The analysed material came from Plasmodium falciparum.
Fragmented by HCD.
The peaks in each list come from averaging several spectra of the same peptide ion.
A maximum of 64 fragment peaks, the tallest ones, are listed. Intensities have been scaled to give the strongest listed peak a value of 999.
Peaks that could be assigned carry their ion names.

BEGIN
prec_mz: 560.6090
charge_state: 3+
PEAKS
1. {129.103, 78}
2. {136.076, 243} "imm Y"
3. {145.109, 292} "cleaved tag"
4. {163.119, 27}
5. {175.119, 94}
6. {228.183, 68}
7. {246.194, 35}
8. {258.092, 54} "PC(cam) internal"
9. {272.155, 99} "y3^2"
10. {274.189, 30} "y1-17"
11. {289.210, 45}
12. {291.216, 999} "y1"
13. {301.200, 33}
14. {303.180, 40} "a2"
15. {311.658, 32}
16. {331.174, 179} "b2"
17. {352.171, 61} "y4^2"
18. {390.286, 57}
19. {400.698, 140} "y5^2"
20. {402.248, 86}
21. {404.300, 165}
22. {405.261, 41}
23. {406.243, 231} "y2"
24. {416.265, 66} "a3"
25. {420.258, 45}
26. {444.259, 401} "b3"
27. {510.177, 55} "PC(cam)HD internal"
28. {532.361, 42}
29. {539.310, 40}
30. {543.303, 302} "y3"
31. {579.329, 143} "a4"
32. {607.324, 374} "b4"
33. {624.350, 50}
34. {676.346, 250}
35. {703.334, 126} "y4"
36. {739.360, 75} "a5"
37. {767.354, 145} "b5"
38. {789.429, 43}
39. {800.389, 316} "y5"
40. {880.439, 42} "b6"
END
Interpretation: (itraq4)-GELYC(cam)LPC(cam)HDK(itraq4)
Probability correct: 99%
Other contenders: none
Modified residues: an iTRAQ 4-plex tag on the N-terminus, carbamidomethylation on C5, carbamidomethylation on C8 and an iTRAQ 4-plex tag on K11 | Molecular formula: C67[13C]6H114N18[15N]2O21S2 | Calculated mass: 1678.8051 Da | Backbone bonds with an ion: 9 of 10 | Residues the ladder does not order: G1-E2